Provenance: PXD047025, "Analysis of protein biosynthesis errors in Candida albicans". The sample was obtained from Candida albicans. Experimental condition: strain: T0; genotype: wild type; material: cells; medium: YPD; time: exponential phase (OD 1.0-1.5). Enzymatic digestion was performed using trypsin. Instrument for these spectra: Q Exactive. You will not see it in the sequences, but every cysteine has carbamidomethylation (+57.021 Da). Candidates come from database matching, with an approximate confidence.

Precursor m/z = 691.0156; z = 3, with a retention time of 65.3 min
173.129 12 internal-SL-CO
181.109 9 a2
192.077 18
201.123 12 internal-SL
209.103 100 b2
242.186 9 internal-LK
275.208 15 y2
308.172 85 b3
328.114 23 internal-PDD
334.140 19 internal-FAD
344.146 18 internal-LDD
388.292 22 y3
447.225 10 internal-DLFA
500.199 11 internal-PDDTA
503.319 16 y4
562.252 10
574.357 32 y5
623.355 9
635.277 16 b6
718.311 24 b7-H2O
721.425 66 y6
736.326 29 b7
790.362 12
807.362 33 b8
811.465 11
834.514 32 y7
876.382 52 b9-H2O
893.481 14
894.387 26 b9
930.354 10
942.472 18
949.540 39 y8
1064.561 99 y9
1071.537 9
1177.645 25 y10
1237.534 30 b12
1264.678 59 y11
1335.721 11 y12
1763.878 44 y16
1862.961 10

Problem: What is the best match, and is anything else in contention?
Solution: AHVPDDTASLDDLFADLKK
Chance of being right: 99%